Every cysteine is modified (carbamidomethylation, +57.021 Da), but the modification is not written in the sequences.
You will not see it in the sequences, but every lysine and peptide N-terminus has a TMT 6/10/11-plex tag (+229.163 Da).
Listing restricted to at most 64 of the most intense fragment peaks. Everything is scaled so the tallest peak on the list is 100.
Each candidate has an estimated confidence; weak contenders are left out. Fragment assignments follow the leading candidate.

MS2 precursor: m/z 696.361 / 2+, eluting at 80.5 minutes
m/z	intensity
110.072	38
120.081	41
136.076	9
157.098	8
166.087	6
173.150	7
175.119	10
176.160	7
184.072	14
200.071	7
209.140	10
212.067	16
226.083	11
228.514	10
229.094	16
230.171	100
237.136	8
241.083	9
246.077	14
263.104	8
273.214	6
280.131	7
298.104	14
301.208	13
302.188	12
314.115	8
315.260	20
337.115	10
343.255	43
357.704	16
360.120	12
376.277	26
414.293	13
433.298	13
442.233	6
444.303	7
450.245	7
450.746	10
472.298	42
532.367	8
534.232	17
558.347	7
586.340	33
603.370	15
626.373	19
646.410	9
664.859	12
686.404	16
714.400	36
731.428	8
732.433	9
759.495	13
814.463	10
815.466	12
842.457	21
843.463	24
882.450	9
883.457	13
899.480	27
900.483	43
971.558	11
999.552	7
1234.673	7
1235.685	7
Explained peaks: y1 (166.087), y2 (280.131), b1 (343.255), b2 (472.298), b3 (586.340), b4 (714.400), b5 (842.457), b6 (899.480), y2-NH3 (263.104), b6-NH3 (882.450), a1 (315.260), a2 (444.303), a3 (558.347), a4 (686.404), a5 (814.463), imm. F (120.081), intact tag (230.171)
Possible identities:
1. IENQQGVNNF 99%
PTMs: only the fixed ones
Molecular formula: C57[13C]4H95N16[15N]O20
Share of listed intensity explained: 42%
Backbone bonds with an ion: 8 of 9
Protein match: Pyruvate kinase 1 (CDC19, P00549)
Protein positions: 241-250
Observed mass: 1390.707 Da
Residues whose order the peaks leave open: V7-N8

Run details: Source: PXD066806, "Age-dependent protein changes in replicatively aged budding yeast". The sample derives from Saccharomyces cerevisiae. Protease used: trypsin. Which instrument? Q Exactive.